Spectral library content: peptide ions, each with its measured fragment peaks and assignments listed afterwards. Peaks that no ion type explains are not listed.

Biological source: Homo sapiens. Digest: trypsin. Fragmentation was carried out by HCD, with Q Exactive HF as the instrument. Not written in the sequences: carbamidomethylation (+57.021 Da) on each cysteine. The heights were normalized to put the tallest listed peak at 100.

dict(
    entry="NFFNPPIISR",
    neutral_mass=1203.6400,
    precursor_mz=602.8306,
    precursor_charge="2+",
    peak_mz=[120.0816,158.0940,173.1296,175.1202,183.1501,201.1249,211.1455,234.1250,245.0939,245.1228,262.1202,262.1520,267.1509,293.1913,295.1472,308.1988,324.2295,341.7162,375.2374,391.1794,392.1595,409.1891,421.2826,488.3226,508.3196,585.3756,664.4157,665.4014,682.4272,779.4431,796.4714,925.5291,926.5131,943.5406],
    y=[65,1,4,9,3,3,3,80,7,1,30,5,5,1,1,6,1,10,6,8,4,22,5,3,1,25,4,11,100,6,46,1,1,54],
    ann=["immonium F","y1-NH3","internal IS-CO","y1","internal PI-CO","internal IS","internal PI","a2","b2-NH3","y2-NH3","b2","y2","internal FF-CO","y5++","internal FF","internal PPI","internal PII","y6++","y3","b3-H2O","b3-NH3","b3","internal PPII","y4","internal PPIIS","y5","y6-H2O","y6-NH3","y6","y7-NH3","y7","y8-H2O","y8-NH3","y8"]
)
Assignment confidence: highly likely, 90%